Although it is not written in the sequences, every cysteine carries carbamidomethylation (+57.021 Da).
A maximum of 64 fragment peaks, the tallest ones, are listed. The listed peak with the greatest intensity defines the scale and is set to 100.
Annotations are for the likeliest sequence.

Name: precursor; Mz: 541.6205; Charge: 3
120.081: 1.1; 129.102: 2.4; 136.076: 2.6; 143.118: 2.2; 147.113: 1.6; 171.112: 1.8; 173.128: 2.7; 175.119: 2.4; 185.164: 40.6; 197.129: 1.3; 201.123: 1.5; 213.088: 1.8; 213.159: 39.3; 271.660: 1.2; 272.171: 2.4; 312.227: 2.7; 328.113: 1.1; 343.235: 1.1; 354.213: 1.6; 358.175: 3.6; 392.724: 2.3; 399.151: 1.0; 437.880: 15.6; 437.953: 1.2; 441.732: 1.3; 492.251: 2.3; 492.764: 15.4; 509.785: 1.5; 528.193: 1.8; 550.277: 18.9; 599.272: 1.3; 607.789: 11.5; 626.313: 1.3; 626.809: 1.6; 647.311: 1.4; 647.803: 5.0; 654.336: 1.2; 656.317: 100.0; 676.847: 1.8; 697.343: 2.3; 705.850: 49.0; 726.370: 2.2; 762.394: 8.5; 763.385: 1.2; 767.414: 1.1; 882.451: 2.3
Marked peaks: [(175.119, "y1"), (272.171, "y2"), (271.660, "y4²⁺"), (392.724, "y6²⁺"), (492.764, "y8²⁺"), (550.277, "y9²⁺"), (607.789, "y10²⁺"), (656.317, "y11²⁺"), (437.880, "y11³⁺"), (705.850, "y12²⁺"), (762.394, "y13²⁺"), (213.159, "b2"), (312.227, "b3"), (654.336, "y5-NH3"), (767.414, "y6-NH3"), (599.272, "y10-NH3²⁺"), (647.311, "y11-H2O²⁺"), (647.803, "y11-NH3²⁺"), (697.343, "y12-NH3²⁺"), (185.164, "a2"), (197.129, "int(VP)"), (213.088, "int(PD)"), (328.113, "int(PDD)"), (399.151, "int(PDDA)"), (528.193, "int(PDDAE)")]
First choice: VIVPDDAEIERNPR (0.99)
Formula: C69H115N21O24
Calculated monoisotopic mass: 1621.8424 Da
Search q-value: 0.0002
Source protein: Ribosomal RNA small subunit methyltransferase H (rsmH, A0A6N2X2T5)
Location: 279-292
Organism: Bacteroides intestinalis
Measured neutral mass: 1621.840 Da

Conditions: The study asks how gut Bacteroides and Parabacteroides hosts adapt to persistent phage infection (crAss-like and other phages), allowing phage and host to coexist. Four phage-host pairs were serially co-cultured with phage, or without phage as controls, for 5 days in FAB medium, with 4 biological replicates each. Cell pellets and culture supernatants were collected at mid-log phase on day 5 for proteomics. Protease: trypsin. MS/MS on Orbitrap Exploris 480, fragmentation by HCD.